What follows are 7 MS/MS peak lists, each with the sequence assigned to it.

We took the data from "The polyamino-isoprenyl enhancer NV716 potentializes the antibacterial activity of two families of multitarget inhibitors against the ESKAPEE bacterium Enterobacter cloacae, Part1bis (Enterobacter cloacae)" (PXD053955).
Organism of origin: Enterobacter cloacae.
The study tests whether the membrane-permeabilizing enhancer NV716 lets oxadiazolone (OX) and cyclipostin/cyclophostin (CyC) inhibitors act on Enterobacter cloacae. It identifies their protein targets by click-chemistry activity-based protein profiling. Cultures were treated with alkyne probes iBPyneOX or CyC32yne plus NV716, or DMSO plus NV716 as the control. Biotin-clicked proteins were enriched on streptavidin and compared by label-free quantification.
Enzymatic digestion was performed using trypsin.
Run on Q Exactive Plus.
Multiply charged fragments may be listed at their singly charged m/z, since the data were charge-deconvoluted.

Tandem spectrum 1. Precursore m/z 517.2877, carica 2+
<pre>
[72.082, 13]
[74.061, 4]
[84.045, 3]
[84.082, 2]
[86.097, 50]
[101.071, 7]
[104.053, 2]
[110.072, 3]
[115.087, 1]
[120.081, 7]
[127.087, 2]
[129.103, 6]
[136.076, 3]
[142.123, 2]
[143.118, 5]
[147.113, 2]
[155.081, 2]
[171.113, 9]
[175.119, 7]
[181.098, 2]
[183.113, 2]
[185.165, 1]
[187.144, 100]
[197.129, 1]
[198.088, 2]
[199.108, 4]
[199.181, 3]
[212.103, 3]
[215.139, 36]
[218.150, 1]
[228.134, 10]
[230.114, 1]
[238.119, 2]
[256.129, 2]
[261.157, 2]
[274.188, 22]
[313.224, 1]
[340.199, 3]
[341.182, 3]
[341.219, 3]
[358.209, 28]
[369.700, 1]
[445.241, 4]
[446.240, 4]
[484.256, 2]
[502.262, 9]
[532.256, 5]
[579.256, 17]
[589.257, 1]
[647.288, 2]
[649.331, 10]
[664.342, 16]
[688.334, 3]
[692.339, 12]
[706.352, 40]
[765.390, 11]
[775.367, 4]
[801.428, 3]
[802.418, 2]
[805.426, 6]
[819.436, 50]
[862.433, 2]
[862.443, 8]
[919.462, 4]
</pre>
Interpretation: TIIGFGSPNK (prob. 99%)
Mods: none | Monoisotopic mass: 1032.5604 Da | Cleavages seen: 8 of 9
Peaks accounted for: 187.144 a2, 819.436 y8, 86.097 imm(L/I), 706.352 y7, 215.139 b2, 358.209 y3, 649.331 y6, 502.262 y5, 171.113 internal IG, 120.081 imm(F), 129.103 y1-18, 143.118 internal IG-28, 445.241 y4, 74.061 a1, 212.103 internal PN, 340.199 y3-18, 341.182 y3-17, 801.428 y8-18, 147.113 y1, 484.256 y5-18, 84.082 imm(K-17), 802.418 y8-17, 261.157 y2, 197.129 b2-18

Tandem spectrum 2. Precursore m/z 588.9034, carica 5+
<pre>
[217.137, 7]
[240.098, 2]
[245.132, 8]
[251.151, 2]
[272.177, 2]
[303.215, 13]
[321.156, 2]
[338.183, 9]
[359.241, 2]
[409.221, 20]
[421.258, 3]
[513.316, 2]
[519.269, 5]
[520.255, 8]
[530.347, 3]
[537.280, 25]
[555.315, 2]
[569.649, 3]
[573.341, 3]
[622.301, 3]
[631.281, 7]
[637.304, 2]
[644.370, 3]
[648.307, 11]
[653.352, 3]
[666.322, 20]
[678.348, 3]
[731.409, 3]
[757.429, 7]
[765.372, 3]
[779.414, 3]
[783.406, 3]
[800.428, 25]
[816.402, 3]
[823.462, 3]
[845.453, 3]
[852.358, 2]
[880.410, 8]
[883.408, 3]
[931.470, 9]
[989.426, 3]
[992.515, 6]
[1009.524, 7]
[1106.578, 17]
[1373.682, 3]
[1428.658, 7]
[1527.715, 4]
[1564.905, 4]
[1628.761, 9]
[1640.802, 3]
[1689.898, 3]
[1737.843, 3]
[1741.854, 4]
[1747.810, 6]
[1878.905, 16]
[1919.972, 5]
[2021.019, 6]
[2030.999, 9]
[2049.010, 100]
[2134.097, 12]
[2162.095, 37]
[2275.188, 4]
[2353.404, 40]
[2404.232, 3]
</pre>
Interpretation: AVIHTVGPVWHGGDRHEAEILEQAYR (prob. 90%)
Mods: none | Monoisotopic mass: 2939.4791 Da | Cleavages seen: 8 of 25
Peaks accounted for: 2049.010 b19, 2162.095 b20, 537.280 y4, 409.221 y3, 666.322 y5, 2134.097 a20, 648.307 y5-18, 338.183 y2, 2030.999 b19-18, 520.255 y4-17, 2021.019 a19, 1919.972 b18, 519.269 y4-18, 2275.188 b21, 783.406 b15-17(2+), 779.414 y6, 2404.232 b22, 421.258 b4, 321.156 y2-17, 251.151 internal IH

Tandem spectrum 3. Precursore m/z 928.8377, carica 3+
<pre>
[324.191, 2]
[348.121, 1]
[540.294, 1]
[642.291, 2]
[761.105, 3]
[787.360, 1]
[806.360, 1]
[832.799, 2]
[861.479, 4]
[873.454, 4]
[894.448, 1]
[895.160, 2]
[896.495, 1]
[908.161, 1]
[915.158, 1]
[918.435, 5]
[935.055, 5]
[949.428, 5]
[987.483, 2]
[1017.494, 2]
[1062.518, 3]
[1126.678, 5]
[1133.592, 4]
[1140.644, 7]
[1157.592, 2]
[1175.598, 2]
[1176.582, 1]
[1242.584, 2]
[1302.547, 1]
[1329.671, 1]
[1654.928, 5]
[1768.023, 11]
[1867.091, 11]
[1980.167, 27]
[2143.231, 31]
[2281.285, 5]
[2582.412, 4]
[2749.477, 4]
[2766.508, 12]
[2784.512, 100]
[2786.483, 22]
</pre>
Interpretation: TTSSQHYLVITALGADRPGIVNTITR (prob. 90%)
Mods: none | Monoisotopic mass: 2783.4930 Da | Cleavages seen: 9 of 25
Peaks accounted for: 2784.512 precursor, 2143.231 y20, 1980.167 y19, 1768.023 y17, 1867.091 y18, 1140.644 y21(2+), 1126.678 y10, 1654.928 y16, 918.435 b8, 2582.412 y24, 861.479 y24(3+), 642.291 b6, 895.160 y25(3+), 1017.494 b9

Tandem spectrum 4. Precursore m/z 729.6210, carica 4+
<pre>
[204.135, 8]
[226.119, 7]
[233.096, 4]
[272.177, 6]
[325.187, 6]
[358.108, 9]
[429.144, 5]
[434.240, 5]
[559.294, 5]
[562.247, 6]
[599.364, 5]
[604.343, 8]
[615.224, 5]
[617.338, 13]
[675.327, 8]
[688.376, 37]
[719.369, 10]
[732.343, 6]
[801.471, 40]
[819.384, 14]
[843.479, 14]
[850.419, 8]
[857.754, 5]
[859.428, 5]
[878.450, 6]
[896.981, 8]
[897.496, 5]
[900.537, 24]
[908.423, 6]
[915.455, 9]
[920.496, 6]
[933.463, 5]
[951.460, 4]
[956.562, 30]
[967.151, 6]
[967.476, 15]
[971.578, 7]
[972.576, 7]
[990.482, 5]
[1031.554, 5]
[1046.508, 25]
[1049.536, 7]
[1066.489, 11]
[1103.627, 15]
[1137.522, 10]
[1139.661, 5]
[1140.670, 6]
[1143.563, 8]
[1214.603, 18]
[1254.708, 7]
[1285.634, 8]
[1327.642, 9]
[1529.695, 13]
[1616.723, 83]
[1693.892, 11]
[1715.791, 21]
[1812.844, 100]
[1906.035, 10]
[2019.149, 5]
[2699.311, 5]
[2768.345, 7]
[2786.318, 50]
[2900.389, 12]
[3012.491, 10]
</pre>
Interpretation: VKPQVYAGLFPVSSDDYENFRDALGK (prob. 90%)
Mods: none | Monoisotopic mass: 2914.4501 Da | Cleavages seen: 10 of 25
Peaks accounted for: 1812.844 y16, 1616.723 y14, 956.562 b9, 1046.508 b19-18(2+), 1715.791 y15, 1103.627 b10, 843.479 b8, 1529.695 y13, 1327.642 y11, 204.135 y2, 1049.536 y9, 920.496 y8, 325.187 internal PQV

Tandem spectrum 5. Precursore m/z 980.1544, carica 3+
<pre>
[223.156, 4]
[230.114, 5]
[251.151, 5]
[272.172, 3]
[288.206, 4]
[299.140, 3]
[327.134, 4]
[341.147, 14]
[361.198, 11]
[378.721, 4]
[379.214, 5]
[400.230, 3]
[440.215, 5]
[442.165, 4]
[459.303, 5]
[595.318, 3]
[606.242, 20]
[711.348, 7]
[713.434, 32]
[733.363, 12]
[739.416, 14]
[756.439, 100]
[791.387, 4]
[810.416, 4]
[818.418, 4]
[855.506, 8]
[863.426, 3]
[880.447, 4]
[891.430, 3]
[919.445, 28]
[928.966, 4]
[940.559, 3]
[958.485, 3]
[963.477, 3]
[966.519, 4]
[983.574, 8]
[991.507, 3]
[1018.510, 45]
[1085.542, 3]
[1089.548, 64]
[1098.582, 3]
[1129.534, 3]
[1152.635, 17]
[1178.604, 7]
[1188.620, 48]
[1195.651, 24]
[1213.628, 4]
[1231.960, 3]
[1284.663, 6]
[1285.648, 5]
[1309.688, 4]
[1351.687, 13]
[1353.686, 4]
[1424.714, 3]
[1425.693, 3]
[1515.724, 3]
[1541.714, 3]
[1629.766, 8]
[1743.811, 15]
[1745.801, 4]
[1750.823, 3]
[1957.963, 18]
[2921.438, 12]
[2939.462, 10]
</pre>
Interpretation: [-17.0265]-QQLTLNHVGDEWHLAQQEETVVQPR (prob. 90%)
Mods: cyclisation to pyroglutamate on the N-terminus | Monoisotopic mass: 2937.4369 Da | Cleavages seen: 9 of 24
Peaks accounted for: 1089.548 b10, 1284.663 y11, 818.418 b7, 1213.628 y10, 863.426 b15(2+), 1541.714 b13, 1129.534 y19(2+), 1085.542 y9, 400.230 y3, 272.172 y2

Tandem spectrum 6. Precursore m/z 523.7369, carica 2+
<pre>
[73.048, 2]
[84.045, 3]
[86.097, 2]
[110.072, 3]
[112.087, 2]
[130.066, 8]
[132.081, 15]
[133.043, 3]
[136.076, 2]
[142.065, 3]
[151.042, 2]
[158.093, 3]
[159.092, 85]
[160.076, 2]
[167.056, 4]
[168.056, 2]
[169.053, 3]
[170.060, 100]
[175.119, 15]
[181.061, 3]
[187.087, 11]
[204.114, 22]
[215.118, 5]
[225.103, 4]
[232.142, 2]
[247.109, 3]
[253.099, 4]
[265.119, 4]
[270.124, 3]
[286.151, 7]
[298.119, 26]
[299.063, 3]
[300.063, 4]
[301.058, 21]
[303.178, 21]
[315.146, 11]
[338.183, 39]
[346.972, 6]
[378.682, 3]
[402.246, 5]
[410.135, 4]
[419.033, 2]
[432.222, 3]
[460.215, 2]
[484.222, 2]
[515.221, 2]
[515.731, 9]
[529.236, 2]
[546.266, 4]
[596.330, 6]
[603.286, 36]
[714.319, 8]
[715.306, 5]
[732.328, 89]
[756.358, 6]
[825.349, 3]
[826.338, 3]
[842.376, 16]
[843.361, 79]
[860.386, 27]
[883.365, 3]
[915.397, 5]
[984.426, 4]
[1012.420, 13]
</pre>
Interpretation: WQEGNEQR (prob. 99%)
Mods: none | Monoisotopic mass: 1045.4577 Da | Cleavages seen: 7 of 7
Peaks accounted for: 732.328 y6, 159.092 imm(W), 843.361 y7-17, 603.286 y5, 860.386 y7, 298.119 b2-17, 303.178 y2, 842.376 y7-18, 175.119 y1, 315.146 b2, 714.319 y6-18, 286.151 y2-17, 715.306 y6-17, 546.266 y4, 265.119 y4-17(2+), 432.222 y3, 158.093 y1-17, 84.045 imm(E-18), 515.221 precursor-17(2+), 112.087 imm(R-17), 529.236 y4-17

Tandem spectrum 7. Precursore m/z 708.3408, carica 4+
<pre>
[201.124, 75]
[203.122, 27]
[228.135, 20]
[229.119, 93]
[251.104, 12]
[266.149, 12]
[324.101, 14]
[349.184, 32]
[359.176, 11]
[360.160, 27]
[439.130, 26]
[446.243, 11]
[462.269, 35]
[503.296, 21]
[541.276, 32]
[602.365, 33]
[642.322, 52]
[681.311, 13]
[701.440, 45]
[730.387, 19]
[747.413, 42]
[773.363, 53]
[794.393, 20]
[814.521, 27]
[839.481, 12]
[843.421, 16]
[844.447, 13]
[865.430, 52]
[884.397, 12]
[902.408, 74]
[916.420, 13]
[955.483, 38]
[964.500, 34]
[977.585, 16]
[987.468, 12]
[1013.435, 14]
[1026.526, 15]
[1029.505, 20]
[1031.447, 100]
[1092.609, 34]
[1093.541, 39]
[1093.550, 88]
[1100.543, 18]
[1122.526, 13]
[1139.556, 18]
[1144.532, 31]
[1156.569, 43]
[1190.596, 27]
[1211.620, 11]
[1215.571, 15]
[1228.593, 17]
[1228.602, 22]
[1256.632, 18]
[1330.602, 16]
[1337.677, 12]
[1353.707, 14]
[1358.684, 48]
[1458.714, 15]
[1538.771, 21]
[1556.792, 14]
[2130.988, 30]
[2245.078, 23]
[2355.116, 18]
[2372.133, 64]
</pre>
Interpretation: VEMVQIVRPETSMDALEEMTGHAEK (prob. 99%)
Mods: none | Monoisotopic mass: 2829.3347 Da | Cleavages seen: 13 of 24
Peaks accounted for: 1031.447 y9, 229.119 b2, 201.124 a2, 902.408 y8, 2372.133 y21, 773.363 y7, 642.322 y6, 541.276 y5, 1144.532 y10, 2130.988 y19, 360.160 b3, 1029.505 b18(2+), 2355.116 y21-17, 1330.602 y12, 1215.571 y11, 1013.435 y9-18, 1122.526 y20(2+), 884.397 y8-18, 359.176 internal MVQ